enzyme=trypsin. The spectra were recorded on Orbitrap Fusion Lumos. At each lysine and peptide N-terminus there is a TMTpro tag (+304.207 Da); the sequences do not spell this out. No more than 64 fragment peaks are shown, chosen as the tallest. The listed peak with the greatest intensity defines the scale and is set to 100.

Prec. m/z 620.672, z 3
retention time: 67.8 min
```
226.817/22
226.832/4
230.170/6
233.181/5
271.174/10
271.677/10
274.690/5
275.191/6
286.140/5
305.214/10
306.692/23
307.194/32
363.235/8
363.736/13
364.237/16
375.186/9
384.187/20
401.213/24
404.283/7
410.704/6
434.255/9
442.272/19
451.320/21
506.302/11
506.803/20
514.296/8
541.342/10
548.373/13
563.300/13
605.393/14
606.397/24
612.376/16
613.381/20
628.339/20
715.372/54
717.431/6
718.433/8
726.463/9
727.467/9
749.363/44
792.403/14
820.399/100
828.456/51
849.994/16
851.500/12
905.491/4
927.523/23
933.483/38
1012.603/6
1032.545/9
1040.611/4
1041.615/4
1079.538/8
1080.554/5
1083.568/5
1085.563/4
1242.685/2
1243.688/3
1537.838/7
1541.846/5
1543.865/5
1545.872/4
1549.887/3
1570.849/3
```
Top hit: EEEGALVISNLPER 0.99
Modifications: only the fixed ones | Theoretical neutral mass: 1858.9961 Da | Bond coverage: 10 of 13 | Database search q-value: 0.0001 | Measured neutral mass: 1858.994 Da | Residues the ladder does not order: E3-G4, P12-R14
Peak annotations: b5 820.399; y6 715.372; y7 828.456; b4 749.363; b6 933.483; y3 401.213; y8 927.523; y5 628.339; y3-NH3 384.187; a5 792.403; b2 563.300; tag ion 305.214; b7 1032.545; b1 434.255; y4 514.296; a6 905.491; y9 isotope 1041.615; y9 1040.611